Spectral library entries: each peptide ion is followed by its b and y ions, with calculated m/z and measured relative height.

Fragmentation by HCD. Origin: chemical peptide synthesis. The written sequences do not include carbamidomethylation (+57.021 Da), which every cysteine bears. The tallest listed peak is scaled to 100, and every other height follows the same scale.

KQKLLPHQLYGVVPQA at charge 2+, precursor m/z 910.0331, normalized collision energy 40
mz=218.114 abundance=31 ion=y2
mz=257.161 abundance=8 ion=b2
mz=315.166 abundance=100 ion=y3
mz=385.256 abundance=5 ion=b3
mz=414.235 abundance=4 ion=y4
mz=487.301 abundance=10 ion=b8^2
mz=498.340 abundance=6 ion=b4
mz=543.843 abundance=4 ion=b9^2
mz=611.424 abundance=11 ion=b5
mz=625.374 abundance=1 ion=b10^2
mz=653.885 abundance=3 ion=b11^2
mz=708.477 abundance=2 ion=b6
mz=845.536 abundance=6 ion=b7
mz=973.594 abundance=3 ion=b8
mz=1086.678 abundance=2 ion=b9
mz=1306.763 abundance=2 ion=b11
mz=1405.831 abundance=3 ion=b12

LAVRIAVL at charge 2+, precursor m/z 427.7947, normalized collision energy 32
mz=132.102 abundance=42 ion=y1
mz=185.128 abundance=16 ion=b2
mz=220.653 abundance=2 ion=b4^2
mz=231.170 abundance=10 ion=y2
mz=277.195 abundance=4 ion=b5^2
mz=312.713 abundance=3 ion=b6^2
mz=440.298 abundance=29 ion=b4
mz=553.382 abundance=15 ion=b5
mz=571.393 abundance=8 ion=y5
mz=624.419 abundance=100 ion=b6
mz=670.461 abundance=59 ion=y6
mz=723.488 abundance=50 ion=b7
mz=741.498 abundance=58 ion=y7

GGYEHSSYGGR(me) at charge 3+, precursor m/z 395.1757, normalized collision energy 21
mz=115.050 abundance=18 ion=b2
mz=152.092 abundance=3 ion=y3^2
mz=189.135 abundance=2 ion=y1
mz=233.624 abundance=9 ion=y4^2
mz=246.156 abundance=5 ion=y2
mz=278.114 abundance=2 ion=b3
mz=303.178 abundance=61 ion=y3
mz=359.643 abundance=2 ion=b7^2
mz=389.186 abundance=33 ion=y7^2
mz=441.175 abundance=2 ion=b8^2
mz=453.707 abundance=52 ion=y8^2
mz=466.241 abundance=20 ion=y4
mz=535.239 abundance=100 ion=y9^2
mz=544.215 abundance=2 ion=b5
mz=553.273 abundance=6 ion=y5
mz=563.749 abundance=19 ion=y10^2
mz=631.247 abundance=1 ion=b6
mz=640.305 abundance=14 ion=y6
mz=718.279 abundance=8 ion=b7
mz=777.364 abundance=3 ion=y7

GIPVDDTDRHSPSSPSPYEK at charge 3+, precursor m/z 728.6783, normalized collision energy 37
mz=147.113 abundance=38 ion=y1
mz=171.113 abundance=10 ion=b2
mz=276.155 abundance=31 ion=y2
mz=312.155 abundance=19 ion=y5^2
mz=439.219 abundance=20 ion=y3
mz=536.271 abundance=100 ion=y4
mz=597.281 abundance=6 ion=b11^2
mz=623.304 abundance=14 ion=y5
mz=686.336 abundance=12 ion=y12^2
mz=720.356 abundance=37 ion=y6
mz=743.850 abundance=4 ion=y13^2
mz=794.374 abundance=15 ion=y14^2
mz=807.388 abundance=20 ion=y7
mz=851.887 abundance=12 ion=y15^2
mz=894.420 abundance=17 ion=y8
mz=909.400 abundance=51 ion=y16^2
mz=958.935 abundance=26 ion=y17^2
mz=991.473 abundance=37 ion=y9
mz=1007.461 abundance=15 ion=y18^2
mz=1078.505 abundance=10 ion=y10
mz=1215.564 abundance=7 ion=y11

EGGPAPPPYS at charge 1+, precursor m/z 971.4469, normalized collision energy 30
mz=269.113 abundance=1 ion=y2
mz=341.146 abundance=4 ion=b4
mz=366.166 abundance=8 ion=y3
mz=412.183 abundance=2 ion=b5
mz=463.219 abundance=100 ion=y4
mz=509.235 abundance=13 ion=b6
mz=560.271 abundance=6 ion=y5
mz=606.288 abundance=8 ion=b7
mz=631.309 abundance=2 ion=y6
mz=866.404 abundance=5 ion=b9

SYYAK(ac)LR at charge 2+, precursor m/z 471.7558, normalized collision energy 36
mz=175.119 abundance=19 ion=y1
mz=251.103 abundance=12 ion=b2
mz=288.203 abundance=8 ion=y2
mz=346.708 abundance=1 ion=y5^2
mz=458.309 abundance=20 ion=y3
mz=529.346 abundance=62 ion=y4
mz=692.409 abundance=100 ion=y5
mz=855.472 abundance=2 ion=y6

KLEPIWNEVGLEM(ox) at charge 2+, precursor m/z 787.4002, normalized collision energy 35
mz=166.053 abundance=100 ion=y1
mz=242.186 abundance=5 ion=b2
mz=295.096 abundance=27 ion=y2
mz=371.229 abundance=19 ion=b3
mz=408.180 abundance=5 ion=y3
mz=465.201 abundance=8 ion=y4
mz=505.769 abundance=3 ion=b8^2
mz=564.270 abundance=5 ion=y5
mz=581.366 abundance=8 ion=b5
mz=583.814 abundance=2 ion=b10^2
mz=767.445 abundance=7 ion=b6
mz=807.355 abundance=1 ion=y7
mz=881.488 abundance=4 ion=b7
mz=1010.531 abundance=8 ion=b8
mz=1109.599 abundance=7 ion=b9
mz=1166.620 abundance=7 ion=b10
mz=1279.704 abundance=5 ion=b11
mz=1408.747 abundance=2 ion=b12

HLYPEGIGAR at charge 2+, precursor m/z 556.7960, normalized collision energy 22
mz=175.119 abundance=2 ion=y1
mz=251.150 abundance=82 ion=b2
mz=303.178 abundance=1 ion=y3
mz=350.193 abundance=2 ion=y7^2
mz=414.214 abundance=37 ion=b3
mz=473.283 abundance=4 ion=y5
mz=488.267 abundance=1 ion=y9^2
mz=640.309 abundance=2 ion=b5
mz=699.378 abundance=63 ion=y7
mz=862.442 abundance=100 ion=y8
mz=938.473 abundance=2 ion=b9
mz=975.526 abundance=18 ion=y9